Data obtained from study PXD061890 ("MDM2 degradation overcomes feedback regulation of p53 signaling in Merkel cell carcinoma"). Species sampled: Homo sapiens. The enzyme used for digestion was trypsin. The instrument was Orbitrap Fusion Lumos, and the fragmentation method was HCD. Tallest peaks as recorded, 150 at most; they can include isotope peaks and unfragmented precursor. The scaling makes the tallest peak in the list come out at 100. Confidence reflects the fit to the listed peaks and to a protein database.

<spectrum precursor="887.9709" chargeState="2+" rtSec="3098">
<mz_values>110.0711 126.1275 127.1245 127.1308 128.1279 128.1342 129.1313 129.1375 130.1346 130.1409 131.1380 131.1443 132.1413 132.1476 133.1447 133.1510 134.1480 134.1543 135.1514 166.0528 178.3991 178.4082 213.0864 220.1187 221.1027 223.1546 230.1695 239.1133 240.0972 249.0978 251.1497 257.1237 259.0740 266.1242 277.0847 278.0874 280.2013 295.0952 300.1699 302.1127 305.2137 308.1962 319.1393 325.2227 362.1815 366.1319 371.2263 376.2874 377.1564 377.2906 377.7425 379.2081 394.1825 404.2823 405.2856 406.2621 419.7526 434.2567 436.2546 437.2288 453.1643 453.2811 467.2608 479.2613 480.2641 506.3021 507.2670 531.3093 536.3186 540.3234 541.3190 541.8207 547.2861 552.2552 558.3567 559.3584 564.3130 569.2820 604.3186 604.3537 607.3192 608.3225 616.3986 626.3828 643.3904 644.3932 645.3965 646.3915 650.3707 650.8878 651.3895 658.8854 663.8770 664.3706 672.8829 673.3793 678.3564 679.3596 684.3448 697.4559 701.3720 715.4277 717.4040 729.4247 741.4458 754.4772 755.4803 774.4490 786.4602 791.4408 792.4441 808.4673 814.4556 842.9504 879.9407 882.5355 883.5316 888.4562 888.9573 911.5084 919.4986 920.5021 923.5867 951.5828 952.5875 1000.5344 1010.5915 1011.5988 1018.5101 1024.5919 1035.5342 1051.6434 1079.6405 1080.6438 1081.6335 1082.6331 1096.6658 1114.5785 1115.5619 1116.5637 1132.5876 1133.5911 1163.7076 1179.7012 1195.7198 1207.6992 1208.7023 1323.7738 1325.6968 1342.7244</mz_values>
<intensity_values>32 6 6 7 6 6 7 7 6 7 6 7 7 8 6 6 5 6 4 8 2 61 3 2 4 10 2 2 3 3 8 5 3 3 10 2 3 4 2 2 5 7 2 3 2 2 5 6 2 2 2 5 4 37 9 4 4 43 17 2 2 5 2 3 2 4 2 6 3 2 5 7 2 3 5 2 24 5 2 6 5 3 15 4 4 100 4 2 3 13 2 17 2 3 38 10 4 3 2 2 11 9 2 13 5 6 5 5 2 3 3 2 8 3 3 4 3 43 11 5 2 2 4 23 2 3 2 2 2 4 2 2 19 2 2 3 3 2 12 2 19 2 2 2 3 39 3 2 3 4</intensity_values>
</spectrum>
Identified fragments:
* 166.0528 = y1
* 295.0952 = y2
* 366.1319 = y3
* 453.1643 = y4
* 404.2823 = b1
* 558.3567 = b3
* 754.4772 = b5
* 882.5355 = b6
* 1010.5915 = b7
* 1081.6335 = b8
* 277.0847 = y2-18
* 376.2874 = a1
* 305.2137 = cleaved tag
* 126.1275 = reporter ion
* 127.1245 = reporter ion
* 127.1308 = reporter ion
* 128.1279 = reporter ion
* 128.1342 = reporter ion
* 129.1313 = reporter ion
* 129.1375 = reporter ion
* 130.1346 = reporter ion
* 130.1409 = reporter ion
* 131.1380 = reporter ion
* 131.1443 = reporter ion
* 132.1413 = reporter ion
* 132.1476 = reporter ion
* 133.1447 = reporter ion
* 133.1510 = reporter ion
* 134.1480 = reporter ion
* 134.1543 = reporter ion
* 135.1514 = reporter ion
* 278.0874 = y2-18 iso1
* 377.2906 = a1 iso1
* 405.2856 = b1 iso1
* 559.3584 = b3 iso1
* 755.4803 = b5 iso1
* 883.5316 = b6 iso1
* 1011.5988 = b7 iso1
* 1082.6331 = b8 iso1
Interpretation: [+304.2071]-VPGPVQQALQSAEM[+15.9949]
Conf.: moderate, 70%
Alternatives: something else (very weak, 30%)